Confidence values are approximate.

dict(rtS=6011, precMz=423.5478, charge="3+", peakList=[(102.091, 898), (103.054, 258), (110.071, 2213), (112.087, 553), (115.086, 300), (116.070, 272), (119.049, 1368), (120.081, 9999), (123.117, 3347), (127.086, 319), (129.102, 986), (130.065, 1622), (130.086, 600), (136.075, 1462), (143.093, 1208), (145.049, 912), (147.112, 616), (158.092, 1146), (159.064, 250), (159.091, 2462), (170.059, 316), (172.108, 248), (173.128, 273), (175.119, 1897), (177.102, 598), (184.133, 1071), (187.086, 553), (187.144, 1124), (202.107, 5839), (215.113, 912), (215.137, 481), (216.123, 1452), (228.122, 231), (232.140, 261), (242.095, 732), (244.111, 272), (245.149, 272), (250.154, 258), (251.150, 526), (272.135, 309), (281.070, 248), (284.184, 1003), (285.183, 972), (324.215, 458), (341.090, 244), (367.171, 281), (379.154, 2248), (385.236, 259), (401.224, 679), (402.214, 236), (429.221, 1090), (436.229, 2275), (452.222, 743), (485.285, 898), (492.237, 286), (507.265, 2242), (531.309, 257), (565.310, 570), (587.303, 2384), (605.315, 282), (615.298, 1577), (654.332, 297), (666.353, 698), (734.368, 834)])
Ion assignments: y1+ +R at 175.119 | y2+ +G at 232.140 | y4+ +GF at 436.229 | y5+ +A at 507.265 | y6+ +F at 654.332 | b4+ at 429.221 | b4++ at 215.113 | b5+ +W at 615.298 | y1-NH3+ at 158.092 | a4+ at 401.224 | a5+ at 587.303 | imm. R-NH3 at 112.087 | imm. F at 120.081 | imm. W at 159.091
First choice: [+57.0215]-RGGTWFAGFGR
How sure: 0.65
Alternatives: another sequence or form (0.35)
Neutral mass: 1267.622 Da

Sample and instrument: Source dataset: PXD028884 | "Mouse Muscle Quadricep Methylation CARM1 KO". The specimen is from Mus musculus. Sample conditions: material: quadriceps muscle; genotype: CARM1 muscle knockout; extract: monomethyl arginine immunoaffinity enrichment. Proteolytic enzyme: trypsin. MS/MS on Q Exactive HF, fragmentation by HCD.